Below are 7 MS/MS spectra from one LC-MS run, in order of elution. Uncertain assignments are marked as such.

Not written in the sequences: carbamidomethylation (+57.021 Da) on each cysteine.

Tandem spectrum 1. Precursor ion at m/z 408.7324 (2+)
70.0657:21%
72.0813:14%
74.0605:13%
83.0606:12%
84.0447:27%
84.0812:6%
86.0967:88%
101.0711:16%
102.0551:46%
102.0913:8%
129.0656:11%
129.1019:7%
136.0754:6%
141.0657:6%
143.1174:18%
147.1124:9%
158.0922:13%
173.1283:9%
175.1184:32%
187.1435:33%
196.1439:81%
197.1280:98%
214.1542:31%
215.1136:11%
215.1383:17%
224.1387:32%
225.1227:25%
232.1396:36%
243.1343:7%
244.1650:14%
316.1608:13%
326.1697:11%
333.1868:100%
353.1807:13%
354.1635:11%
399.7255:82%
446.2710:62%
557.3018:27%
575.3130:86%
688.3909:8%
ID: QLEITGR 0.98
Calculated monoisotopic mass: 815.4501 Da | Cleavages seen: 6 of 6
What each peak is: 74.06: imm T, 84.04: imm E-H2O, 86.10: imm L/I, 101.07: a1+, 102.06: imm E, 158.09: y1-NH3+, 175.12: y1+, 187.14: int. IT-CO, 197.13: int. IT-H2O, 214.15: a2+, 215.11: y2-NH3+, 215.14: int. IT, 224.14: b2-H2O+, 225.12: b2-NH3+, 232.14: y2+, 243.13: int. LE, 316.16: y3-NH3+, 333.19: y3+, 353.18: b3-H2O+, 354.16: b3-NH3+, 399.73: parent-H2O++, 446.27: y4+, 557.30: y5-H2O+, 575.31: y5+, 688.39: y6+

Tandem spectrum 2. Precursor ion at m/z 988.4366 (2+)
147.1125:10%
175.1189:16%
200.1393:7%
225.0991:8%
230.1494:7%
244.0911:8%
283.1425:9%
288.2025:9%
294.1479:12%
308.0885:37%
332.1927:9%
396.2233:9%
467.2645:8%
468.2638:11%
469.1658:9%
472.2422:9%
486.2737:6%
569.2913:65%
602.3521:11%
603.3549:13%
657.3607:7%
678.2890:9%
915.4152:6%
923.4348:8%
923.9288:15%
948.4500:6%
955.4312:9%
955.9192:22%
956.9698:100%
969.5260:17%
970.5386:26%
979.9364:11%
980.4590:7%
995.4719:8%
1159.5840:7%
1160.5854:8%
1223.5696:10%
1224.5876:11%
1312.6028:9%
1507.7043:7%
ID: DEHSPVNDSPFSSSSGQAK 0.60
What each peak is: 147.11: y1+, 200.14: y2-H2O+, 469.17: b4+, 472.24: y5-H2O+, 979.94: parent-NH3++, 995.47: y10+, 1507.70: y15+

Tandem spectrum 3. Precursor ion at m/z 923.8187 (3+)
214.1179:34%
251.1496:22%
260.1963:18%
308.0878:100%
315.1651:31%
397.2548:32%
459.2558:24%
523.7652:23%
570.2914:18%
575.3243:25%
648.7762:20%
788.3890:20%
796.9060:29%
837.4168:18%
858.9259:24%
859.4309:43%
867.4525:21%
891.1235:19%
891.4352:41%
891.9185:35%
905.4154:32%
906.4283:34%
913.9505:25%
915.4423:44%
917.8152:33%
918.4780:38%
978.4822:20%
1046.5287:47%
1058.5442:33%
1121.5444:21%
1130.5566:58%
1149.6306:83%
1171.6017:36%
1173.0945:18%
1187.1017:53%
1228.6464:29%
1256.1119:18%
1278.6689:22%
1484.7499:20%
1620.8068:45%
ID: VNTLGGEADRLQQTHPQNATQIHLK 0.90
Calculated monoisotopic mass: 2768.4318 Da | Cleavages seen: 8 of 24
What each peak is: 214.12: b2+, 251.15: int. IH, 260.20: y2+, 315.17: b3+, 397.25: y3+, 575.32: y10++, 859.43: b16++, 917.82: parent-H2O+++, 1121.54: b21-H2O++, 1130.56: b21++, 1149.63: y10+, 1171.60: y21++, 1187.10: b22++, 1278.67: y23++, 1620.81: b15+

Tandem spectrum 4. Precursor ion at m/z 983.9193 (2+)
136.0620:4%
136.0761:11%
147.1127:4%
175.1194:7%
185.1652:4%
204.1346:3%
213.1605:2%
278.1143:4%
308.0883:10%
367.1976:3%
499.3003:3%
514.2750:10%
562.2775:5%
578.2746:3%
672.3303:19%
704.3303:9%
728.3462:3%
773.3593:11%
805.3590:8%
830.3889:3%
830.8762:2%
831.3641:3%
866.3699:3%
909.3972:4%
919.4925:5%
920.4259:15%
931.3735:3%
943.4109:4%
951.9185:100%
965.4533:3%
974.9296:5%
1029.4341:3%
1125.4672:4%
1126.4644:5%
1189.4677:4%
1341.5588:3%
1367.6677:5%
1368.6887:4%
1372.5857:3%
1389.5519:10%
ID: [+42.0106]-AEDSDMRNELADM[+15.9949]QQR 0.80; [+42.0106]-AEDSDM[+15.9949]RNELADMQQR 0.10
The doubt is over which residue is modified.
What each peak is, taking the likeliest candidate: 175.12: y1+, 514.28: y4-CH4SO+, 578.27: y4+, 672.33: y11-CH4SO++, 704.33: y11++, 773.36: y13-CH4SO++, 805.36: y13++, 951.92: parent-CH4SO++, 1389.55: b12+

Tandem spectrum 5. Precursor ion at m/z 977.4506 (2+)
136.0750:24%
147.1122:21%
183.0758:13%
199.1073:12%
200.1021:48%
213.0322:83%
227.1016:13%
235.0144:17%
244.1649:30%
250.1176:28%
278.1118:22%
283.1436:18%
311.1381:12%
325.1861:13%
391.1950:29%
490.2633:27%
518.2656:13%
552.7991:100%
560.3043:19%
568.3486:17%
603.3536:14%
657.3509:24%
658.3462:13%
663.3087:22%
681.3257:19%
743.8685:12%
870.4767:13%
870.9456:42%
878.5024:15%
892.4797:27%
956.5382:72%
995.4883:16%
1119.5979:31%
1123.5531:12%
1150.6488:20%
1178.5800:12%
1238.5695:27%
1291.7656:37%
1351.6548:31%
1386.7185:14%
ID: VEPCM[+15.9949]DSYGPVRGM[+15.9949]VPK 0.30
What each peak is: 136.08: imm Y, 147.11: y1+, 244.16: y2+, 490.26: y4+, 560.30: y10++, 956.54: y9+, 1119.60: y10+
Another precursor seems to contribute: VAPEEHPVLLTEAPLNPK (2+), giving 568.35: y5+, 663.31: b6+, 1291.77: y12+, 1386.72: b13+

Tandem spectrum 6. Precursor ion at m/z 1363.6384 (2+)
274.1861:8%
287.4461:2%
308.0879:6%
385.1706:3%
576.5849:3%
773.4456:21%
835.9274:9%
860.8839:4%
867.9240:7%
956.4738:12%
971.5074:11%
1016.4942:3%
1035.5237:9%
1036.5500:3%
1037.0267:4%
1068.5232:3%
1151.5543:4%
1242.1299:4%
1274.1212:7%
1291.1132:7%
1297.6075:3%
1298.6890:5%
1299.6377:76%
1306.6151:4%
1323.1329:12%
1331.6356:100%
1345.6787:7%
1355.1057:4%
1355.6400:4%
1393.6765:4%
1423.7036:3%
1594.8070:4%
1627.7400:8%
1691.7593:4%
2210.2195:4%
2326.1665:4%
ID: DTSVVVEM[+15.9949]DNSRNLDM[+15.9949]DSIVAEVR 0.60
What each peak is: 274.19: y2+, 385.17: b4-H2O+, 773.45: y7+, 835.93: y15-CH4SO++, 867.92: y15++, 971.51: y9-CH4SO+, 1035.52: y9+, 1297.61: y23-NH3++, 1331.64: parent-CH4SO++, 1355.11: parent-NH3++, 1691.76: b15+

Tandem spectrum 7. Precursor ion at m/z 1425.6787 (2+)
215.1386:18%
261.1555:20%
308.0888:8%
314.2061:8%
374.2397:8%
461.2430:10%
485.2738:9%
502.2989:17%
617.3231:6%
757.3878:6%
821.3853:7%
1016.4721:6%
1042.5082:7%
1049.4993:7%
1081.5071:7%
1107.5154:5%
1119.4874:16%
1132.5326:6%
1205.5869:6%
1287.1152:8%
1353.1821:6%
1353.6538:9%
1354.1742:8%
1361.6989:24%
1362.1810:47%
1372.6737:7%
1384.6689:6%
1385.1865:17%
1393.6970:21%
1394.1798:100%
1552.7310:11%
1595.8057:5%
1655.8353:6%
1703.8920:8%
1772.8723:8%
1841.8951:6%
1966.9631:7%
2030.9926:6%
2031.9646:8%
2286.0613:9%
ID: TLVM[+15.9949]LDEQGEQLERIEEGM[+15.9949]DQINK 0.90
Calculated monoisotopic mass: 2849.3423 Da | Cleavages seen: 10 of 23
What each peak is: 215.14: b2+, 261.16: y2+, 314.21: b3+, 374.24: y3+, 461.24: b4+, 485.27: y4-NH3+, 502.30: y4+, 617.32: y5+, 757.39: y7-CH4SO+, 821.39: y7+, 1049.50: y18-CH4SO++, 1081.51: y18++, 1132.53: b10+

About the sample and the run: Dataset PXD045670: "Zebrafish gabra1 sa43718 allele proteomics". Sample source (organism): Danio rerio. TCA precipitation, PreOmics iST tryptic digestion, C18 nanoLC (180 min gradient), Q Exactive Plus DDA top10 positive mode, label-free spectral counts. Conditions of this sample: material: whole brain homogenate. Enzymatic digestion was performed using trypsin.